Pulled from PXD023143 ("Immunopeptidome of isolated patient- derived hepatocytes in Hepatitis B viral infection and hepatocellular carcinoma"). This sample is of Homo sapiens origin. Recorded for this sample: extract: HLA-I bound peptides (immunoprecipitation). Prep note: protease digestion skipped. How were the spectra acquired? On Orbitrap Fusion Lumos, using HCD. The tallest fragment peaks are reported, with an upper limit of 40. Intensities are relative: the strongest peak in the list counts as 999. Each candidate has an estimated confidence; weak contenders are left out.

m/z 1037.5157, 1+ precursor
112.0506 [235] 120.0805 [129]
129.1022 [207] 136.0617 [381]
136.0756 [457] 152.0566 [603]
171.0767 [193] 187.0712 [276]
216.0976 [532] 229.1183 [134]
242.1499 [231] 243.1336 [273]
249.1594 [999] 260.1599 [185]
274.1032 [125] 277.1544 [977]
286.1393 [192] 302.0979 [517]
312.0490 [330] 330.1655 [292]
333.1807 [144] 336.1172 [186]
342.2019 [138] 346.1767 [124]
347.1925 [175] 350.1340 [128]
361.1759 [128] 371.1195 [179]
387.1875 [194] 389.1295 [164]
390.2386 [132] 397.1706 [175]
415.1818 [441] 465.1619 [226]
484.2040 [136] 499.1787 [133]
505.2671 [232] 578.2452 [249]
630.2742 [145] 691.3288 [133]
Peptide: YLLDGESQL - 0.99
PTMs: none | Calculated mass: 1036.5077 Da | Precursor mass error: +0.7 ppm | Bond coverage: 5 of 8 | Protein: cGMP-dependent 3',5'-cyclic phosphodiesterase (PDE2A, O00408) | Order not fixed by the main ion series: Y1-L2, G5-E6, Q8-L9
Peak identities: 136.0756 imm(Y), 242.1499 y2-H2O+, 249.1594 a2+, 260.1599 y2+, 274.1032 GES internal, 277.1544 b2+, 286.1393 LDG internal, 302.0979 DGE internal, 342.2019 LLD internal, 347.1925 y3+, 389.1295 DGES internal, 390.2386 b3+, 415.1818 LDGE internal, 505.2671 b4+, 630.2742 y6-H2O+, 691.3288 b6+